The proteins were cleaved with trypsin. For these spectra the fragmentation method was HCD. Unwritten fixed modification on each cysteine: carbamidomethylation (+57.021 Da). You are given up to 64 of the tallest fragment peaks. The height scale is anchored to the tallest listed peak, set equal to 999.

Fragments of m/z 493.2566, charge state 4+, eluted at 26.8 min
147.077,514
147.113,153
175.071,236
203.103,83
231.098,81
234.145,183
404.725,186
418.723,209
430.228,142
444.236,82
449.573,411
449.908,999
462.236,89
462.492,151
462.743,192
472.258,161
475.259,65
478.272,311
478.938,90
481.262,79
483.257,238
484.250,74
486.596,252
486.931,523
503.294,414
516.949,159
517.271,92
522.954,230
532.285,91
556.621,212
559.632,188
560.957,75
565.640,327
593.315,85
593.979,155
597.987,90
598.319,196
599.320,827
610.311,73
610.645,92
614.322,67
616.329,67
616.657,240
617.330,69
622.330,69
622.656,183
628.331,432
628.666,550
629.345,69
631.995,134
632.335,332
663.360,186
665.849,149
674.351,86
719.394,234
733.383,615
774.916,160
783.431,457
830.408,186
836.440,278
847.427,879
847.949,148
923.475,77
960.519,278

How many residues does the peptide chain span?
17 residues long.

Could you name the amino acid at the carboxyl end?
K = lysine.

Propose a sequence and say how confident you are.
SSTEQIRAHLNTEAREK - confident, 99%

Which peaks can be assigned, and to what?
147.113: y1
503.294: y4
632.335: y5
733.383: y6
847.427: y7
960.519: y8
719.394: y12^2+
783.431: y13^2+
847.949: y14^2+
565.640: y14^3+
599.320: y15^3+
628.331: y16^3+
175.071: b2
614.322: y5-18
830.408: y7-17
774.916: y13-17^2+
610.311: b11-18^2+
147.077: a2
203.103: int TE-28
231.098: int TE
628.666: y16^3+ M+1

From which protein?
Autism susceptibility gene 2 protein (AUTS2, Q8WXX7), residues 871 to 887.

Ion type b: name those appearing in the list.
b2.